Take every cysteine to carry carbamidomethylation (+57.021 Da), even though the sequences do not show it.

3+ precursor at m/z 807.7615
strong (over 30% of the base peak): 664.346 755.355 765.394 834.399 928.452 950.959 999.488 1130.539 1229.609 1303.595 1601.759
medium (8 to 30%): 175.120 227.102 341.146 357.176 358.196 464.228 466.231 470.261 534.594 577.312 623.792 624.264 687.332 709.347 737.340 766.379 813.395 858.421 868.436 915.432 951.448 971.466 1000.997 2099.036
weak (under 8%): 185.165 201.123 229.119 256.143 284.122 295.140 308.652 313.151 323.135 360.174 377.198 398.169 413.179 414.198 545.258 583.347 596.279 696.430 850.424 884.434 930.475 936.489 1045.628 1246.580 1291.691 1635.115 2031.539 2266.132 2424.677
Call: LDQILLNGNNITMLIPGGEGPEI
Posterior probability: 90%
PTMs: none | Chemical formula: C106H177N27O35S | Precursor error: +0.2 ppm | Matched intensity: 19% | Bond coverage: 8 of 22 | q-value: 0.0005
Peak labels: [(358.196, "y3"), (755.355, "y8"), (868.436, "y9"), (229.119, "b2"), (357.176, "b3"), (470.261, "b4"), (583.347, "b5"), (696.430, "b6"), (737.340, "y8-18"), (850.424, "y9-18"), (1291.691, "b12-18"), (201.123, "a2")]

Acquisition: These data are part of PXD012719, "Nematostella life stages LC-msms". Organism of origin: Nematostella vectensis. Proteins were subjected to digestion with trypsin. Tandem mass spectra were obtained on Q Exactive. The peak lists were processed by MaxQuant, which moves fragments of known charge to their 1+ m/z.